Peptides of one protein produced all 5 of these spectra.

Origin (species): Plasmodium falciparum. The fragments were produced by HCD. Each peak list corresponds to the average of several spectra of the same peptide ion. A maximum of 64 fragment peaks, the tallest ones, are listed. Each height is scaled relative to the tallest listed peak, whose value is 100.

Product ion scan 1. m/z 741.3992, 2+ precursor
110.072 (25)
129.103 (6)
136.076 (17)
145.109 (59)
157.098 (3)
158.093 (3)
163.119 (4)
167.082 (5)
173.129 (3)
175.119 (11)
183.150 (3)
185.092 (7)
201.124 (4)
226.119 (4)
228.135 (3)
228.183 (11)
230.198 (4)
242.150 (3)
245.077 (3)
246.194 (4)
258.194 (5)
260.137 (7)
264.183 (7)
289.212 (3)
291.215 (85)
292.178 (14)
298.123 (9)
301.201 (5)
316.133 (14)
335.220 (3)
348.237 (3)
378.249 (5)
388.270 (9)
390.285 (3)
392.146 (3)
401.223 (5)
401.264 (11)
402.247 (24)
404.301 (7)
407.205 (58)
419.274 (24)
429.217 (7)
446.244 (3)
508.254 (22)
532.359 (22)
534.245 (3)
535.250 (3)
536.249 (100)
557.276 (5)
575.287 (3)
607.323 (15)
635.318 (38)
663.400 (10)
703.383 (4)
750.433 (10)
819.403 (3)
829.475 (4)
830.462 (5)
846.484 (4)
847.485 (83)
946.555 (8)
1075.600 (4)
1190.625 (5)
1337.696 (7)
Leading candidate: [iTRAQ4plex]-FDEVPSMLQK[iTRAQ4plex]
Confidence: 0.99
Fragment assignments: 145.109: tag ion | 157.098: PS-CO internal | 167.082: PS-H2O internal | 185.092: PS internal | 242.150: LQ internal | 245.077: DE internal | 264.183: a1 | 291.215: y1 | 292.178: b1 | 298.123: PSM-H2O internal | 316.133: PSM internal | 401.264: y2-H2O | 402.247: y2-NH3 | 407.205: b2 | 419.274: y2 | 429.217: PSML internal | 508.254: a3 | 532.359: y3 | 536.249: b3 | 557.276: PSMLQ internal | 607.323: a4 | 635.318: b4 | 663.400: y4 | 750.433: y5 | 819.403: b6 | 829.475: y6-H2O | 830.462: y6-NH3 | 847.485: y6 | 946.555: y7 | 1075.600: y8 | 1190.625: y9

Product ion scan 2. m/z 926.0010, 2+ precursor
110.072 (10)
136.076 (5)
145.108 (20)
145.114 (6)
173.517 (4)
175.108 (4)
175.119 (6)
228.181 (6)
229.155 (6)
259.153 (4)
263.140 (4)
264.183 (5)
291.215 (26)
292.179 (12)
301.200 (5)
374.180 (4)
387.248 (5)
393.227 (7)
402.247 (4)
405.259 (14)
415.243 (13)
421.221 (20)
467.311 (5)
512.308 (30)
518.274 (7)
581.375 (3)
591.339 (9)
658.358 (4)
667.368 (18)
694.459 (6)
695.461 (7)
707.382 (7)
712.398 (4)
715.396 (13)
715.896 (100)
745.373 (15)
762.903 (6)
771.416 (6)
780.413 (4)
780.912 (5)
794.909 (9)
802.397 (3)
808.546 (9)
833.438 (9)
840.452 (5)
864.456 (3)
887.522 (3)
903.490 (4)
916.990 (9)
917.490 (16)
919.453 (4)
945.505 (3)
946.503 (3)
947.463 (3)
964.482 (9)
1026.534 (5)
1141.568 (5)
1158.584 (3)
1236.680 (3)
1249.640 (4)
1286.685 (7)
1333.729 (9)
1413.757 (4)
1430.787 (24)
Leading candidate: [iTRAQ4plex]-FEPPK[iTRAQ4plex]MNQWNK[iTRAQ4plex]
Confidence: 0.99
Fragment assignments: 145.108: tag ion | 264.183: a1 | 291.215: y1 | 292.179: b1 | 387.248: y2-H2O | 393.227: a2 | 405.259: y2 | 421.221: b2 | 467.311: PPK[iTRAQ4plex] internal | 518.274: b3 | 591.339: y3 | 667.368: y8++ | 707.382: y9-NH3++ | 712.398: PPK[iTRAQ4plex]MN internal | 715.896: y9++ | 771.416: y10-H2O++ | 780.413: y10++ | 780.912: y10++ isotope | 833.438: y5 | 840.452: PPK[iTRAQ4plex]MNQ internal | 887.522: b5 | 916.990: precursor-H2O++ | 917.490: precursor-NH3++ | 947.463: y6-NH3 | 964.482: y6 | 1236.680: y7 | 1333.729: y8 | 1413.757: y9-NH3 | 1430.787: y9

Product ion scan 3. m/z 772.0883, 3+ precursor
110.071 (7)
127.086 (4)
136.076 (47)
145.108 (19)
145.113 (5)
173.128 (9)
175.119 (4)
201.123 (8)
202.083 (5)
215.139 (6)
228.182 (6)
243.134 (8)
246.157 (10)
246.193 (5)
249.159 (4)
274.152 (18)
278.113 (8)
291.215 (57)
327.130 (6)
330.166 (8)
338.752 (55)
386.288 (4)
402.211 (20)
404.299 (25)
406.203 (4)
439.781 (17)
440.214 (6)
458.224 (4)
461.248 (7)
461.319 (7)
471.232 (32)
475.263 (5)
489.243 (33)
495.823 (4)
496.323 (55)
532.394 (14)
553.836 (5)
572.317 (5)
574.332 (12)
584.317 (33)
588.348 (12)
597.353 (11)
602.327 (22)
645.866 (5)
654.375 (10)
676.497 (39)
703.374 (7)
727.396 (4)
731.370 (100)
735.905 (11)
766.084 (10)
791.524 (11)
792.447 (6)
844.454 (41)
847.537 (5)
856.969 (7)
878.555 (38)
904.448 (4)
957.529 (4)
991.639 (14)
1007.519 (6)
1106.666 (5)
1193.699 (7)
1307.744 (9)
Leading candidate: [iTRAQ4plex]-EQSIEIYNSDISDK[iTRAQ4plex]IK[iTRAQ4plex]
Confidence: 0.99
Fragment assignments: 136.076: Y immonium | 145.108: tag ion | 173.128: SI-CO internal | 201.123: SI internal | 202.083: NS internal | 215.139: IE-CO internal | 243.134: IE internal | 246.157: a1 | 274.152: b1 | 278.113: YN internal | 291.215: y1 | 330.166: SIE internal | 338.752: y3++ | 386.288: y2-H2O | 402.211: b2 | 404.299: y2 | 406.203: EIY internal | 439.781: y5++ | 458.224: QSIE internal | 461.248: a3 | 471.232: b3-H2O | 475.263: SDK[iTRAQ4plex] internal | 489.243: b3 | 496.323: y6++ | 553.836: y7++ | 574.332: a4 | 584.317: b4-H2O | 588.348: y8-H2O++ | 597.353: y8++ | 602.327: b4 | 645.866: y9-NH3++ | 654.375: y9++ | 676.497: y3 | 703.374: a5 | 727.396: y10-NH3++ | 731.370: b5 | 735.905: y10++ | 766.084: precursor-H2O+++ | 791.524: y4 | 792.447: y11++ | 844.454: b6 | 856.969: y12++ | 878.555: y5 | 991.639: y6 | 1007.519: b7 | 1106.666: y7 | 1193.699: y8 | 1307.744: y9

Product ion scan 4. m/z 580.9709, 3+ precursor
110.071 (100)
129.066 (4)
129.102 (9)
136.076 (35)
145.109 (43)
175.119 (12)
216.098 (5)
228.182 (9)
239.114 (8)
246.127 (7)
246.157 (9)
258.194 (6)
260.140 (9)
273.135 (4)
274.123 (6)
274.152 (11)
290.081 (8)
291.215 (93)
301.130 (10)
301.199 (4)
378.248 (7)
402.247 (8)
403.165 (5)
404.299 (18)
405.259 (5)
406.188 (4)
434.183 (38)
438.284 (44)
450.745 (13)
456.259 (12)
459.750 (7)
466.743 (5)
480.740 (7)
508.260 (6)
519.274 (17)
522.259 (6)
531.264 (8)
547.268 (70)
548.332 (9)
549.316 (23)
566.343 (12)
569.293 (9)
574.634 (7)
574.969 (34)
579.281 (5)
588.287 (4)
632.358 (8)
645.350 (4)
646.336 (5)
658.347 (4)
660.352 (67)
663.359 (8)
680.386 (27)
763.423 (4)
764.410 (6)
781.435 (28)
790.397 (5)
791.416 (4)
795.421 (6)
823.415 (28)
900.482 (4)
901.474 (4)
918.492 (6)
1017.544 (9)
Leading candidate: [iTRAQ4plex]-EC[Carbamidomethyl]IIYHTNQFK[iTRAQ4plex]
Confidence: 0.99
Fragment assignments: 110.071: H immonium | 136.076: Y immonium | 145.109: tag ion | 216.098: TN internal | 239.114: HT internal | 246.127: C[Carbamidomethyl]I-CO internal | 246.157: a1 | 273.135: YH-CO internal | 274.123: C[Carbamidomethyl]I internal | 274.152: b1 | 291.215: y1 | 301.130: YH internal | 406.188: a2 | 434.183: b2 | 438.284: y2 | 450.745: y6-H2O++ | 459.750: y6++ | 480.740: b6++ | 519.274: a3 | 522.259: b7-H2O++ | 531.264: b7++ | 547.268: b3 | 548.332: y3-H2O | 549.316: y3-NH3 | 566.343: y3 | 574.969: precursor-H2O+++ | 579.281: b8-H2O++ | 588.287: b8++ | 632.358: a4 | 660.352: b4 | 663.359: y4-NH3 | 680.386: y4 | 763.423: y5-H2O | 764.410: y5-NH3 | 781.435: y5 | 795.421: a5 | 823.415: b5 | 900.482: y6-H2O | 901.474: y6-NH3 | 918.492: y6

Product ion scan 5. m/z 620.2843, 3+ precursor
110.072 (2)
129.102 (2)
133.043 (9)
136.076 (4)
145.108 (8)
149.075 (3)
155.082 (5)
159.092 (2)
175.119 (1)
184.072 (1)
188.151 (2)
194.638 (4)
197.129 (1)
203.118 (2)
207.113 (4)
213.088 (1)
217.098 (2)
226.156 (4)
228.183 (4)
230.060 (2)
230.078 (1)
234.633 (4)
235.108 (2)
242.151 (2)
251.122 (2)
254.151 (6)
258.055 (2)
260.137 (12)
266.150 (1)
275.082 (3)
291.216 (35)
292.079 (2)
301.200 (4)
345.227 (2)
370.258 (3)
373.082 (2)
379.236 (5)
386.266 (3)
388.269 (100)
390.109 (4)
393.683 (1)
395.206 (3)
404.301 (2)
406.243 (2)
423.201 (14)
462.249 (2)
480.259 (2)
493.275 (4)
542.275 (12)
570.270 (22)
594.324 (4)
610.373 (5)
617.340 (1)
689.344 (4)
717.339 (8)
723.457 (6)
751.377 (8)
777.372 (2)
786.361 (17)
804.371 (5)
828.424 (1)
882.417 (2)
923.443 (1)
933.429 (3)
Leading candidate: [iTRAQ4plex]-DYFFSFMC[Carbamidomethyl]NDPK[iTRAQ4plex]
Confidence: 0.99
Fragment assignments: 133.043: C(cam) immonium | 136.076: Y immonium | 145.108: tag ion | 194.638: y2++ | 207.113: FS-CO internal | 213.088: DP internal | 217.098: FS-H2O internal | 230.078: ND internal | 235.108: FS internal | 260.137: b1 | 275.082: C[Carbamidomethyl]N internal | 291.216: y1 | 292.079: MC[Carbamidomethyl] internal | 370.258: y2-H2O | 388.269: y2 | 390.109: C[Carbamidomethyl]ND internal | 395.206: a2 | 423.201: b2 | 542.275: a3 | 570.270: b3 | 617.340: y4 | 689.344: a4 | 717.339: b4 | 777.372: y5 | 786.361: b5-H2O | 804.371: b5 | 933.429: b6-H2O

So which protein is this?
Cytoadherence-linked asexual protein 3.1 (CLAG3.1, O77310).

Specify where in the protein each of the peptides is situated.
EQSIEIYNSDISDKIK (140-155), DYFFSFMCNDPK (400-411), ECIIYHTNQFK (412-422), FDEVPSMLQK (556-565), FEPPKMNQWNK (759-769).

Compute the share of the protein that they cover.
The coverage comes to 60 of 1417 residues, or 4%.